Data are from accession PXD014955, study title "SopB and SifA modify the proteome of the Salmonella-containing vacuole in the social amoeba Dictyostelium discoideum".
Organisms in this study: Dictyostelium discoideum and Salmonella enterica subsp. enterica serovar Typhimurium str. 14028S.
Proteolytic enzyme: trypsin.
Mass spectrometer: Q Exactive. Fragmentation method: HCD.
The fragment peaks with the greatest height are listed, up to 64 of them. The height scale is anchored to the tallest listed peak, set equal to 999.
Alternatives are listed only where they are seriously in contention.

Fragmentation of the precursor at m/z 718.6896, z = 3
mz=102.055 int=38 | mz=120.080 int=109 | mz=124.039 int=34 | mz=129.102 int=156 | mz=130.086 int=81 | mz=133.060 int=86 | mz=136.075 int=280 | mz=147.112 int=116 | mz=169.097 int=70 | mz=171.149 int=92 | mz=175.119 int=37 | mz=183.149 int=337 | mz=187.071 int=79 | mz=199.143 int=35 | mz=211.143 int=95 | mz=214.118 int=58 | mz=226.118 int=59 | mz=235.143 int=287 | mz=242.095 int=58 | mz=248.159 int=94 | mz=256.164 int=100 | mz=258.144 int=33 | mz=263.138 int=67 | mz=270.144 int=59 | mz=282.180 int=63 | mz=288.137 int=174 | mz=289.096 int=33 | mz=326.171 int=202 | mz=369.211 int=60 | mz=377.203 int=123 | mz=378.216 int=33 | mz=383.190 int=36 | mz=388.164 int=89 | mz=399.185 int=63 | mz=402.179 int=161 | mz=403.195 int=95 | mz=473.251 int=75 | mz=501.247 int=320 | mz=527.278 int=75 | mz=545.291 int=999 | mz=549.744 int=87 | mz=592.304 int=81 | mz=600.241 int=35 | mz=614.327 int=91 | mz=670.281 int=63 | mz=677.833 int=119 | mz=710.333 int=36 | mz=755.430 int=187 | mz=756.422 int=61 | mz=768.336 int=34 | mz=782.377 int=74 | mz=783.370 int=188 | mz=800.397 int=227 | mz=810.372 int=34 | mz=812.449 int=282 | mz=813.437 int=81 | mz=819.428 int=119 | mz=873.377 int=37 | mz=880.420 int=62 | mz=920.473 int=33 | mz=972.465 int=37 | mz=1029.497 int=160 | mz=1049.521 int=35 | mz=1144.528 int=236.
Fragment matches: 102.055 [imm(E)]; 129.102 [a1]; 130.086 [y1-NH3]; 147.112 [y1]; 169.097 [int. PA]; 183.149 [int. PI-CO]; 187.071 [int. GE]; 211.143 [int. PI]; 214.118 [int. NV]; 258.144 [y2-H2O]; 270.144 [int. PAT]; 282.180 [int. IPA]; 288.137 [b2]; 326.171 [int. PID]; 369.211 [y7-H2O^2]; 377.203 [y3]; 378.216 [y7^2]; 383.190 [int. PIDG]; 399.185 [int. PATE]; 402.179 [b3]; 473.251 [a4]; 501.247 [b4]; 527.278 [y5-H2O]; 545.291 [y5]; 600.241 [int. PIDGC[Carbamidomethyl]G]; 614.327 [b5]; 677.833 [y13^2]; 755.430 [y7]; 782.377 [b7-H2O]; 783.370 [b7-NH3]; 800.397 [b7]; 812.449 [y8]; 880.420 [b8-NH3]; 1029.497 [y10]; 1144.528 [y11]
Candidate peptides:
1. [Carbamyl]-IMNVIGEPIDGC[Carbamidomethyl]GPIPATEK: 0.85
Modified residues: carbamylation on the N-terminus and carbamidomethylation on C12
Mass error: -1.3 ppm
Explained intensity: 69%
Bond coverage: 12 of 19
Protein: ATP synthase F(1) complex catalytic subunit beta, mitochondrial (atp5f1b, Q55CS9)
Taxon: Dictyostelium discoideum
Precursor neutral mass: 2153.047 Da